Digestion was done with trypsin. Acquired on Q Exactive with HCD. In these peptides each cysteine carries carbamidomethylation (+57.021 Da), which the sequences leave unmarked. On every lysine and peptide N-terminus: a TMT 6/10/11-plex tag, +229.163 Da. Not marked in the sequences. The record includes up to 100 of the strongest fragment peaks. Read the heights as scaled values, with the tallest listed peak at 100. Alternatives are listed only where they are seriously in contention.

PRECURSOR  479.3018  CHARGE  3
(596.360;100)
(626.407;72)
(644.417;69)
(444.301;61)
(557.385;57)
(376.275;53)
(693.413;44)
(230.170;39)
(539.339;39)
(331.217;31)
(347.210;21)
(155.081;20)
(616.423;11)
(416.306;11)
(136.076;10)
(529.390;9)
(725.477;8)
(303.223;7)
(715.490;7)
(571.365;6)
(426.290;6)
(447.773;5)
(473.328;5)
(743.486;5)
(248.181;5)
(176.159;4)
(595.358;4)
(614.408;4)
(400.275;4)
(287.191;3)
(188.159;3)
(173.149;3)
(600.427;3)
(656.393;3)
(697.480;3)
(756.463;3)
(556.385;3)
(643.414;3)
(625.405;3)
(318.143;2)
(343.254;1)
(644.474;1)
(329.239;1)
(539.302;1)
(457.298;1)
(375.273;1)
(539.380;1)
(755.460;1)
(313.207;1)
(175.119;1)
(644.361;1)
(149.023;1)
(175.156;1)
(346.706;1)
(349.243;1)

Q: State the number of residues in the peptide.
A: A total of 9 residues.

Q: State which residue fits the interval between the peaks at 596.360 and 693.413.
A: Gap of 97.053 observed, consistent with residue mass 97.053 for proline (P).

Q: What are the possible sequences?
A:
1. TLLSVPGYK (0.99)

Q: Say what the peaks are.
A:
376.275 → y1
539.339 → y2
596.360 → y3
693.413 → y4
347.210 → y4²⁺
331.217 → b1
444.301 → b2
557.385 → b3
644.417 → b4
743.486 → b5
426.290 → b2-H2O
539.380 → b3-H2O
626.407 → b4-H2O
725.477 → b5-H2O
303.223 → a1
416.306 → a2
529.390 → a3
616.423 → a4
715.490 → a5
155.081 → int. PG
318.143 → int. PGY
136.076 → Y immonium
230.170 → cleaved tag